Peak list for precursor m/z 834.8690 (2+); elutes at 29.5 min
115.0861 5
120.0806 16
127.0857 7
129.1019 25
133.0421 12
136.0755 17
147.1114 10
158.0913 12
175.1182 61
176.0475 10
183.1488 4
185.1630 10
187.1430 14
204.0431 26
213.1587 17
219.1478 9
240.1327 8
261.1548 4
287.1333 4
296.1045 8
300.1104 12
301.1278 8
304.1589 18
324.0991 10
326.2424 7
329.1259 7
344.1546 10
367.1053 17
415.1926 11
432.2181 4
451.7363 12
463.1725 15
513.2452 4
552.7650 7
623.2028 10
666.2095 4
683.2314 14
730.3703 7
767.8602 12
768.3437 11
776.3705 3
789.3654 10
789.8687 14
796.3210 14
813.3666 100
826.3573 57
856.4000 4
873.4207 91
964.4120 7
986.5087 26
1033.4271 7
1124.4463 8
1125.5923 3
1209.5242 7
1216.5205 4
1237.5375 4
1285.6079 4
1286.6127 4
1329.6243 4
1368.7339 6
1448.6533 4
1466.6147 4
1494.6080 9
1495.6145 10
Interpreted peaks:
175.1182	y1 +R
304.1589	y2 +E
432.2181	y4 +AG
776.3705	y7 +AC(+57.02)I
873.4207	y8 +P
986.5087	y9 +I
204.0431	b1 +(+43.01)-C(+57.02)
367.1053	b2 +Y
683.2314	b4 +C(+57.02)R
796.3210	b5 +I
964.4120	b7 +PA
1124.4463	b8 +C(+57.02)
1237.5375	b9 +I
1494.6080	b12 +AGE
158.0913	y1-NH3
287.1333	y2-NH3
344.1546	y3-NH3
415.1926	y4-NH3
856.4000	y8-NH3
1125.5923	y10-NH3
1285.6079	y11-NH3
1448.6533	y12-NH3
666.2095	b4-NH3
176.0475	a1
1209.5242	a9
826.3573	prec-NH3++
296.1045	int YC(+57.02)-CO
324.0991	int YC(+57.02)
329.1259	int PAC(+57.02)
513.2452	int PAC(+57.02)IA
133.0421	Imm-C(cam)
136.0755	Imm-Y
1286.6127	y11-NH3 13C
1495.6145	b12 13C
Peptide: (+43.01)-C(+57.02)YC(+57.02)RIPAC(+57.02)IAGER - 90%
Modifications: carbamylation on the N-terminus, carbamidomethylation on C1, carbamidomethylation on C3 and carbamidomethylation on C8
Formula: C67H109N23O21S3
Error: -5.8 ppm
Intensity explained: 57%
Precursor neutral mass: 1667.723 Da

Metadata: This one is from Homo sapiens. Conditions of this sample: material: lung tissue; clinical group: lung squamous cell carcinoma tumor; method: label-free LC-MS/MS, Q Exactive, basic reversed-phase fractionation; fraction: bRPLC fraction 06. Peptide fragmentation: HCD.